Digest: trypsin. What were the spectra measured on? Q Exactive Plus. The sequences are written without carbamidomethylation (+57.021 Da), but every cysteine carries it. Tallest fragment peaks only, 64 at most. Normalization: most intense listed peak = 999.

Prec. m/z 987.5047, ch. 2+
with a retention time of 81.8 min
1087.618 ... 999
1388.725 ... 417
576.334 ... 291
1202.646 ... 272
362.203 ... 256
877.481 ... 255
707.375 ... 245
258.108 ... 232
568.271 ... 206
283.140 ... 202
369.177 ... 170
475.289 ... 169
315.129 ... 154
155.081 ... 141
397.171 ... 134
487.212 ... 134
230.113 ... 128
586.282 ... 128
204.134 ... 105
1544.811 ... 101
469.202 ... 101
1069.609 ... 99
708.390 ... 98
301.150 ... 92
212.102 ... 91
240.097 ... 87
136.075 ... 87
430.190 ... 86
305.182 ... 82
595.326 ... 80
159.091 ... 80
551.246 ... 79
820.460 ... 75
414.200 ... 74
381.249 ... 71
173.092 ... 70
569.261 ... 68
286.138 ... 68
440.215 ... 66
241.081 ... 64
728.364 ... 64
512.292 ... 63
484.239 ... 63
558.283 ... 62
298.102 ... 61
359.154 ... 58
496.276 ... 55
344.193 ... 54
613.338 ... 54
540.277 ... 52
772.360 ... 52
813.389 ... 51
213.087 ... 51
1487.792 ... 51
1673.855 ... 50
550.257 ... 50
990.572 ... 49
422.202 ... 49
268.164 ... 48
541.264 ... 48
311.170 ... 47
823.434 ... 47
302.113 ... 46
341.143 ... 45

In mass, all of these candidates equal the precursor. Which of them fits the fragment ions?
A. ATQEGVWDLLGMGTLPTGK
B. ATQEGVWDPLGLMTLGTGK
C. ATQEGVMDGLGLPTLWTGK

(B)

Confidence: 0.99
Peaks accounted for: y11 (1087.618); y13 (1388.725); y6 (576.334); y12 (1202.646); y4 (362.203); y9 (877.481); y7 (707.375); int(QE) (258.108); b6-H2O (568.271); b3-H2O (283.140); y5 (475.289); int(QEG) (315.129); b2-H2O (155.081); b5 (487.212); int(TQ) (230.113); b6 (586.282); y2 (204.134); y15 (1544.811); b5-H2O (469.202); y11-H2O (1069.609); b3 (301.150); int(TQ-H2O) (212.102); int(QE-H2O) (240.097); b4 (430.190); y3 (305.182); imm(W) (159.091); y8 (820.460); int(QEGV) (414.200); int(PLGL) (381.249); b2 (173.092); b6-NH3 (569.261); int(EGV) (286.138); int(PLGLM) (512.292); int(TQE) (359.154); y4-H2O (344.193); int(PLGLMT) (613.338); b7 (772.360); int(DP) (213.087); y14 (1487.792); y16 (1673.855); y10 (990.572); int(PLG) (268.164); int(WD) (302.113); int(TQE-H2O) (341.143)